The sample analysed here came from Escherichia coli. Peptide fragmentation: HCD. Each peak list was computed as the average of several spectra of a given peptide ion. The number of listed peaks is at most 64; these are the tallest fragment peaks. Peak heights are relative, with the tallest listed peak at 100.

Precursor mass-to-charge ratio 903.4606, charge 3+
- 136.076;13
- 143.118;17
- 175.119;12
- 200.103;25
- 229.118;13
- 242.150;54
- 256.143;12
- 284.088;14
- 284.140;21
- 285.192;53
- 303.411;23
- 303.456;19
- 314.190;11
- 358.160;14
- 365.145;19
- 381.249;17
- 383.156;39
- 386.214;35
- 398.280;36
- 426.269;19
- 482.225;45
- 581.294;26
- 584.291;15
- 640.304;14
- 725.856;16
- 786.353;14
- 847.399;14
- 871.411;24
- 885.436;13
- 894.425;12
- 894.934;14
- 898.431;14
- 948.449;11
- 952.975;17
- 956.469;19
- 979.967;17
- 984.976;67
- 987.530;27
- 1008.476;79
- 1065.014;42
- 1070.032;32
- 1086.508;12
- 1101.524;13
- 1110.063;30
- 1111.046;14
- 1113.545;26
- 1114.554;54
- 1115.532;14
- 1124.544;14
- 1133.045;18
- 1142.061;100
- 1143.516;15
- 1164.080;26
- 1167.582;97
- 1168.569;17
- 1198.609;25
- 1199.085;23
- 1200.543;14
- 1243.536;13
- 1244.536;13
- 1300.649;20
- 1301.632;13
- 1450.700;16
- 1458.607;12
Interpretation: IGAAIGSGIGGLGLIEEN[Deamidated]HTSLM[Oxidation]NGGPR
Match confidence: 0.60
Alternative assignments: IGAAIGSGIGGLGLIEENHTSLM[Oxidation]N[Deamidated]GGPR (prob. 0.40)
Too few site-determining ions to place the modification firmly.
Protein: 3-oxoacyl-[acyl-carrier-protein] synthase 2 (fabF, P0AAI5) | Location: 101-128 | Taxon: Escherichia coli
Peaks accounted for (top candidate):
m/z 1142.061: y(23)++
m/z 984.976: y(19)++
m/z 242.150: b(3)
m/z 398.280: a(5)
m/z 386.214: y(4)
m/z 1070.032: y(21)++
m/z 1110.063: y(23)-CH4SO++
m/z 1113.545: y(22)++
m/z 1198.609: y(24)++
m/z 200.103: int(GAA)
m/z 871.411: y(16)++
m/z 956.469: y(18)++
m/z 426.269: b(5)
m/z 1133.045: y(23)-H2O++
m/z 143.118: a(2)
m/z 952.975: y(19)-CH4SO++
m/z 1200.543: y(11)
m/z 786.353: y(14)++
m/z 847.399: y(8)
m/z 1458.607: y(13)
m/z 175.119: y(1)
m/z 948.449: y(9)